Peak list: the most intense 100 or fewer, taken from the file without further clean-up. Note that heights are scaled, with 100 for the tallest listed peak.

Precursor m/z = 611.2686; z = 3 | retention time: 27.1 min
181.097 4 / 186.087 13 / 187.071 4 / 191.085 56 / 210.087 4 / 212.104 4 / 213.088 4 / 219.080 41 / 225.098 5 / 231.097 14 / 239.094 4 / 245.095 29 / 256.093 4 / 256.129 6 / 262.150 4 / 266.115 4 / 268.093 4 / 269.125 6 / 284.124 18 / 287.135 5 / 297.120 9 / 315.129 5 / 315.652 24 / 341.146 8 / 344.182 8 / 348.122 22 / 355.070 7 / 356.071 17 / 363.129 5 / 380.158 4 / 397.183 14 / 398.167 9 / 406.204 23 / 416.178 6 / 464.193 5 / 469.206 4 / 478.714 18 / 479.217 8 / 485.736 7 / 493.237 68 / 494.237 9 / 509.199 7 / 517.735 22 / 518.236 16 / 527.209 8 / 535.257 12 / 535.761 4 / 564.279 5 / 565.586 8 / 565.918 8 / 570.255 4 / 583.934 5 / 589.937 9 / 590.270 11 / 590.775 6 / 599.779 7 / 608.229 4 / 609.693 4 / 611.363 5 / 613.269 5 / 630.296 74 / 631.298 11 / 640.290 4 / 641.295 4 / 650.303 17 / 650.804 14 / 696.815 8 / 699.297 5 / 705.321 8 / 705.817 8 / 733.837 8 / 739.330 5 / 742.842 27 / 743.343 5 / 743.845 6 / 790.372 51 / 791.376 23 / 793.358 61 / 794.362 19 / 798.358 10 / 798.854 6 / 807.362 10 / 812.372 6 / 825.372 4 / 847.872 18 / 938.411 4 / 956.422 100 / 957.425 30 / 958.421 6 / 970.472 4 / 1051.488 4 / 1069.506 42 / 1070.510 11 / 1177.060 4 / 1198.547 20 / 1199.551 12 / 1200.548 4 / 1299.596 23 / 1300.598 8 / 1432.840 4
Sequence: M[Oxidation]AEGQTEIYYHSGSSR (confidence 99%)
PTMs: oxidation on M1; Bond coverage: 11 of 15; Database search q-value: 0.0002; Protein match: Chaperone protein HtpG (htpG, Q8KE61); Organism: Chlorobaculum tepidum; Neutral mass: 1830.784 Da; Order taken from the database: M1-A2, G4-Q5, G13-S14, S15-R16
Matched peaks: 186.087: internal GQ; 187.071: internal EG; 191.085: a2; 213.088: internal TE-H2O; 219.080: b2; 225.098: internal HS; 231.097: internal TE; 262.150: y2; 269.125: internal GQT-H2O; 284.124: b3-CH4SO; 287.135: internal GQT; 297.120: internal EGQ-H2O; 315.129: internal EGQ; 315.652: y6++; 341.146: b4-CH4SO; 344.182: internal TEI; 348.122: b3; 397.183: y7++; 406.204: y4; 416.178: internal EGQT; 464.193: internal YYH; 469.206: b5-CH4SO; 478.714: y8++; 479.217: y8++ M+1; 493.237: y5; 494.237: y5 M+1; 535.257: y9++; 535.761: y9++ M+1; 570.255: b6-CH4SO; 589.937: prec-CH4SO+++; 590.270: prec-CH4SO+++ M+1; 599.779: y10++; 613.269: y6-NH3; 630.296: y6; 631.298: y6 M+1; 650.303: y11++; 650.804: y11++ M+1; 699.297: b7-CH4SO; 705.321: y12-H2O++; 705.817: y12-NH3++; 733.837: y13-H2O++; 742.842: y13++; 743.343: y13++ M+1; 743.845: y13++ M+2; 793.358: y7; 794.362: y7 M+1; 798.358: y14-H2O++; 798.854: y14-H2O++ M+1; 807.362: y14++; 938.411: y8-H2O; 956.422: y8; 957.425: y8 M+1; 958.421: y8 M+2; 1051.488: y9-H2O; 1069.506: y9; 1070.510: y9 M+1; 1198.547: y10; 1199.551: y10 M+1; 1200.548: y10 M+2; 1299.596: y11; 1300.598: y11 M+1

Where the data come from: The sample analysed here came from Chlorobaculum tepidum TLS. Conditions of this sample: material: extracellular sulfur globules; time: 40 hours post incubation. Proteins were cut into peptides with trypsin. Fragmentation = HCD.